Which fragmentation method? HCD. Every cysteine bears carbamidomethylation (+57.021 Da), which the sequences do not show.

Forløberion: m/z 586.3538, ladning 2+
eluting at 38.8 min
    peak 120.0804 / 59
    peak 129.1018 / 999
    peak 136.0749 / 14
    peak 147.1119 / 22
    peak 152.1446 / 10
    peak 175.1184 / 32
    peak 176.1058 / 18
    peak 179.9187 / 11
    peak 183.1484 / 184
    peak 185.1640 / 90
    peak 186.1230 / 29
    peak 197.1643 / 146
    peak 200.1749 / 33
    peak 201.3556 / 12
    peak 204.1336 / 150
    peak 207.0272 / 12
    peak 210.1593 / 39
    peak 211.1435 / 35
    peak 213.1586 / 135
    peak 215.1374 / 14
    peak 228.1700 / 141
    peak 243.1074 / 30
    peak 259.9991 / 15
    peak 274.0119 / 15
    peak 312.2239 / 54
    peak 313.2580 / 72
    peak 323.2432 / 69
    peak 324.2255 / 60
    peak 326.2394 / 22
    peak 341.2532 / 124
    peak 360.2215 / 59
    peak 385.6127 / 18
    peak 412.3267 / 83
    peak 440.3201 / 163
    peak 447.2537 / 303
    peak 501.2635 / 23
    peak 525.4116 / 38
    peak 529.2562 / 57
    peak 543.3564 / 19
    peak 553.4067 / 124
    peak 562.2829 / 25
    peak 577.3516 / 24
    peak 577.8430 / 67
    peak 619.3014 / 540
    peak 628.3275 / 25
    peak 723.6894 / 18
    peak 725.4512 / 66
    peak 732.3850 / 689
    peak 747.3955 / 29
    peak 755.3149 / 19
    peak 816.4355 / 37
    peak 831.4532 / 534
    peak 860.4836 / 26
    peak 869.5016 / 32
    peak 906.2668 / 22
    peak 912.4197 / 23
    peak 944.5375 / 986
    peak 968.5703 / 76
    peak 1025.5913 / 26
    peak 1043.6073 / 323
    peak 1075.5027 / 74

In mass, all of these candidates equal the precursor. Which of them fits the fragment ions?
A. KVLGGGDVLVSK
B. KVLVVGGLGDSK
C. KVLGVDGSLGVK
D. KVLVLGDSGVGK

KVLVLGDSGVGK, candidate D.

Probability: 0.99
Fragment annotation:
y1	147.1119
y2	204.1336
y4	360.2215
y5	447.2537
y6	562.2829
y7	619.3014
y8	732.3850
y9	831.4532
y10	944.5375
y11	1043.6073
b2	228.1700
b3	341.2532
b4	440.3201
b5	553.4067
b7	725.4512
b9	869.5016
b10	968.5703
b11	1025.5913
y1-H2O	129.1018
y2-H2O	186.1230
b2-H2O	210.1593
b2-NH3	211.1435
b3-H2O	323.2432
b3-NH3	324.2255
a2	200.1749
a3	313.2580
a4	412.3267
a5	525.4116
precursor-H2O²⁺	577.3516
precursor-NH3²⁺	577.8430
VL-CO internal	185.1640
VL internal	213.1586
VLV internal	312.2239
LVL internal	326.2394